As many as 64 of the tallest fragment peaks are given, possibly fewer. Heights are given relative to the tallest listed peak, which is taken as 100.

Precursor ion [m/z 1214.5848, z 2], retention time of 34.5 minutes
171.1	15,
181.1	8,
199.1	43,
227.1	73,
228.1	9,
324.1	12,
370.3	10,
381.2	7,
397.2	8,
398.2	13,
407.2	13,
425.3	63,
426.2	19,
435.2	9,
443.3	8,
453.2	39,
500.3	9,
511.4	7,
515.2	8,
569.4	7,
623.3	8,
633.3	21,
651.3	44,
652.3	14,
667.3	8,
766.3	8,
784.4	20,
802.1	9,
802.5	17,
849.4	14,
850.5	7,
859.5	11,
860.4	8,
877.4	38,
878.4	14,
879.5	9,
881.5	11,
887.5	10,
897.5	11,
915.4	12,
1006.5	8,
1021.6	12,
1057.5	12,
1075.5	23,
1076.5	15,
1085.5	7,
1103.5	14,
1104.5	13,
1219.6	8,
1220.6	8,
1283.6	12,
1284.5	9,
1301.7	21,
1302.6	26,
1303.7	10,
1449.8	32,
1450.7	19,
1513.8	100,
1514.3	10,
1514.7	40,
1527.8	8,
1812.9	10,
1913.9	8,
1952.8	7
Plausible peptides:
1) GASSIVTGEIPASETFTLSEEM[Oxidation]R - 0.90
PTMs: oxidation on M22; Elemental formula: C102H166N26O40S; Error: +3.1 ppm; Intensity explained: 21%; Backbone bonds with an ion: 6 of 22; Protein's organism: Nitrosopumilus maritimus; Precursor neutral mass: 2427.155 Da; Residues whose order the peaks leave open: G1-V6, G8-E9, P11-F16, T17-L18, S19-R23
Ion assignments: 667.3 y(5), 881.5 y(7), 1513.8 y(13), 1812.9 y(16), 1913.9 y(17), 515.2 b(6), 802.5 b(9), 915.4 b(10), 398.2 b(5)-H2O, 784.4 b(9)-H2O, 897.5 b(10)-H2O, 887.5 a(10)

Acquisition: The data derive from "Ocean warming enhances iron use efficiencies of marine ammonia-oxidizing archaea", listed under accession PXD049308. The sample originates from Nitrosopumilus maritimus SCM1. Sample details: strain: SCM1; material: whole cells; medium: trace metal clean medium with 1 mM ammonia. Digest: trypsin. The instrument used was Orbitrap Fusion. Low-resolution MS/MS; allow 0.5 m/z on fragment masses.